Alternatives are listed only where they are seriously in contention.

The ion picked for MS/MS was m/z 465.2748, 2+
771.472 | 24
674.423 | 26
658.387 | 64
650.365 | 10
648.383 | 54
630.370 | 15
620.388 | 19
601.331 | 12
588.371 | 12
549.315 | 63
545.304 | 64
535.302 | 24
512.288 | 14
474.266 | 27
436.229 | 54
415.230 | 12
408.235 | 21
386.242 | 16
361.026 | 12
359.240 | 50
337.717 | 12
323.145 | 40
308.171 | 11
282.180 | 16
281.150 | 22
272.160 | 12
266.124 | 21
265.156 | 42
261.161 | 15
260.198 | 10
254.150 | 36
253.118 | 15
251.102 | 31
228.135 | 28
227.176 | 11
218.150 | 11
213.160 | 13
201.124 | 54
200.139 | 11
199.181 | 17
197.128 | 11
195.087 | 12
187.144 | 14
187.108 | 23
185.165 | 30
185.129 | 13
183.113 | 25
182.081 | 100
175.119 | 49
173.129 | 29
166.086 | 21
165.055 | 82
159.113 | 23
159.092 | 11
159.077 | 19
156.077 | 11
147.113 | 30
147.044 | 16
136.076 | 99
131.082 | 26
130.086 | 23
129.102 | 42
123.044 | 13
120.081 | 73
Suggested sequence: GTILADIAR [near certain, 99%]
Elemental formula: C40H72N12O13
Precursor error: +0.9 ppm
Bonds covered: 6 of 8
Neutral mass: 928.535 Da
Stretches of unproven order: G1-T2, I7-A8
Peak labels:
131.08 → a2
159.08 → b2
175.12 → y1
254.15 → b3-H2O
272.16 → b3
359.24 → y3
386.24 → y7²⁺
474.27 → y4
545.30 → y5
658.39 → y6
771.47 → y7

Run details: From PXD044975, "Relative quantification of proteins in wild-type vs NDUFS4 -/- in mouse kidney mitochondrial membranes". Organism(s): Mus musculus. Enzyme: trypsin. Fragmentation by HCD; spectra measured on Q Exactive HF.